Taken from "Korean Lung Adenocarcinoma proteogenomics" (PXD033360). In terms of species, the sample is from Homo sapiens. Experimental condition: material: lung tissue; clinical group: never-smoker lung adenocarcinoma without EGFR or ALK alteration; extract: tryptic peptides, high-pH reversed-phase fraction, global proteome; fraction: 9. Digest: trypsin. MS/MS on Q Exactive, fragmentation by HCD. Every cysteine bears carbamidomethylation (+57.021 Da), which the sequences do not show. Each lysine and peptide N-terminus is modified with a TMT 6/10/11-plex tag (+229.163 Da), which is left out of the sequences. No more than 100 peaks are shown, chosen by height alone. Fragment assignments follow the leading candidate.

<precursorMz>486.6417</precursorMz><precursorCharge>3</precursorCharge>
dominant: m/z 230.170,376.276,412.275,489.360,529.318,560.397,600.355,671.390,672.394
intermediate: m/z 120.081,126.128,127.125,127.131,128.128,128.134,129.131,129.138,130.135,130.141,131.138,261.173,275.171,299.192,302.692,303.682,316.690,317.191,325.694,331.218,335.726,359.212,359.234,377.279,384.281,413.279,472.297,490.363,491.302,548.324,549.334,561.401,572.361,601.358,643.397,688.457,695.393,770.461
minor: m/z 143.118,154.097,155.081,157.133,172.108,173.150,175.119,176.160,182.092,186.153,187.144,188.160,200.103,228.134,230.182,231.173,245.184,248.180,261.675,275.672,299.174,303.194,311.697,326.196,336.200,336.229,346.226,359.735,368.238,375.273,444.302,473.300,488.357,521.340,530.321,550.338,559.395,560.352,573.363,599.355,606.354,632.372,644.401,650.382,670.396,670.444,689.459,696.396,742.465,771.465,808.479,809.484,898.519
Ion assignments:
y1 +K 376.276
y2 +L 489.360
y2 2+ 245.184
y3 +A 560.397
y4 +Q 688.457
b1 +E 359.212
b2 +I 472.297
b3 +G 529.318
b4 +A 600.355
b5 +A 671.390
b6 +V 770.461
b7 +Q 898.519
y4-H2O 670.444
a1 331.218
a2 444.302
a4 572.361
a5 643.397
a6 742.465
int. QA-CO 172.108
int. QA 200.103
int. VQ 228.134
int. AVQ 299.174
cleaved tag 230.170
tag reporter 126.128
tag reporter 127.125
tag reporter 127.131
tag reporter 128.128
tag reporter 128.134
tag reporter 129.131
tag reporter 129.138
tag reporter 130.135
tag reporter 130.141
tag reporter 131.138
cleaved tag iso1 231.173
y1 iso1 377.279
b2 iso1 473.300
y2 iso1 490.363
b3 iso1 530.321
y3 iso1 561.401
a4 iso1 573.363
b4 iso1 601.358
a5 iso1 644.401
b5 iso1 672.394
y4 iso1 689.459
b6 iso1 771.465
Peptide candidates:
  EIGAAVQALK - 0.99
Chemical formula: C60[13C]8H118N14[15N]2O18
Intensity explained: 70%
Backbone bonds with an ion: 9 of 9
Source protein: Pleckstrin homology domain-containing family A member 2 (PLEKHA2, Q9HB19)
Location: 292-301
Observed mass: 1456.903 Da
Order not shown by the fragments: none